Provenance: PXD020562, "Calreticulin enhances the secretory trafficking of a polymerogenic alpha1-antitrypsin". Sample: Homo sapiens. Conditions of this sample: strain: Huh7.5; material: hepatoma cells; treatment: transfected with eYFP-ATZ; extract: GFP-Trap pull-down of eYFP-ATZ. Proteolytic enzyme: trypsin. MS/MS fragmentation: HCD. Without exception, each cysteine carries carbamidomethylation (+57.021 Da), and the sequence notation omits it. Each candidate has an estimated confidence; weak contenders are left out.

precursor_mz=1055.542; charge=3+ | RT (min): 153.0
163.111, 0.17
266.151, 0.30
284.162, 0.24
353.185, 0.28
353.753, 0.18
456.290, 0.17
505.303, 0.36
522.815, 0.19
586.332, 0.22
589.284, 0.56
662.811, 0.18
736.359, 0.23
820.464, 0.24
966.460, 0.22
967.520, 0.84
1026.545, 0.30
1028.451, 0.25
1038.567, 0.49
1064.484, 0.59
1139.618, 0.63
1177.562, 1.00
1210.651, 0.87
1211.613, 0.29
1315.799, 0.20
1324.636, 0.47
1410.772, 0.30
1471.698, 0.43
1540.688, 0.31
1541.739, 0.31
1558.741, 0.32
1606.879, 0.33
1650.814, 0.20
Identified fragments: y5 505.303; y8 820.464; y9 967.520; y10 1038.567; y11 1139.618; y12 1210.651; y14 1410.772; y16 1606.879; b10 1064.484; b11 1177.562; b11++ 589.284; b12 1324.636; b12++ 662.811; b13 1471.698; b13++ 736.359; b14 1558.741; int. SPV-H2O 266.151; int. SPV 284.162
Likeliest peptide: [Gln->pyro-Glu]-QLAHQSNSTNIFFSPVSIATAFAMLSLGTK (probable, 90%)
Mods: cyclisation to pyroglutamate on the N-terminus
Elemental formula: C143H222N36O43S
Calculated monoisotopic mass: 3163.6012 Da
Share of listed intensity explained: 72%
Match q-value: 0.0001
Protein match: Alpha-1-antitrypsin (SERPINA1, P01009)
Protein positions: 64-93
Taxon: Homo sapiens
Measured neutral mass: 3163.604 Da
Residues the ladder does not order: Q1-N10, P15-V16, S17-I18, A23-L25, S26-K30